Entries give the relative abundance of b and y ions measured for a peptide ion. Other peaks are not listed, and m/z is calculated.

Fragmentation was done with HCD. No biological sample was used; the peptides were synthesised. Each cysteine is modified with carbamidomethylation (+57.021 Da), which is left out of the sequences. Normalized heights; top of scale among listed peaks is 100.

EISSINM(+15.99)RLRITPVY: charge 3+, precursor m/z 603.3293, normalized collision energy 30
182.081 100 y1
243.134 6 b2
281.150 2 y2
378.202 2 y3
639.853 10 y10(2+)
715.893 11 b12(2+)
739.911 9 y12(2+)
783.427 77 y13(2+)
813.953 36 b14(2+)

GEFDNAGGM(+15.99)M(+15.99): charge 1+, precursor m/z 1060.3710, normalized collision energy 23
166.053 4 y1
313.089 26 y2
370.110 28 y3
427.132 100 y4
449.167 1 b4
498.169 60 y5
563.210 2 b5
612.212 35 y6
634.247 25 b6
691.268 12 b7
727.239 22 y7
748.290 11 b8
874.307 36 y8
895.325 43 b9
1003.350 1 y9

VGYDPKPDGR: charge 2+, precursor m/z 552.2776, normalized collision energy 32
157.097 7 b2
175.119 5 y1
232.140 48 y2
286.661 2 y5(2+)
320.160 7 b3
335.188 53 y6(2+)
347.167 2 y3
392.701 6 y7(2+)
435.187 27 b4
444.220 50 y4
474.233 10 y8(2+)
502.743 32 y9(2+)
532.240 1 b5
572.315 5 y5
660.335 2 b6
669.368 100 y6
784.395 9 y7
872.415 14 b8
929.436 1 b9
947.458 3 y8
1004.480 5 y9

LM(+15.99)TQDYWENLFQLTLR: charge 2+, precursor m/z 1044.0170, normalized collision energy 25
175.119 17 y1
261.127 49 b2
288.203 10 y2
362.174 18 b3
389.251 39 y3
490.233 6 b4
502.335 33 y4
605.260 8 b5
630.393 35 y5
768.323 20 b6
777.462 63 y6
890.546 25 y7
1004.589 56 y8
1133.631 76 y9
1319.711 100 y10
1482.774 53 y11
1597.801 56 y12
1725.859 18 y13
1826.907 39 y14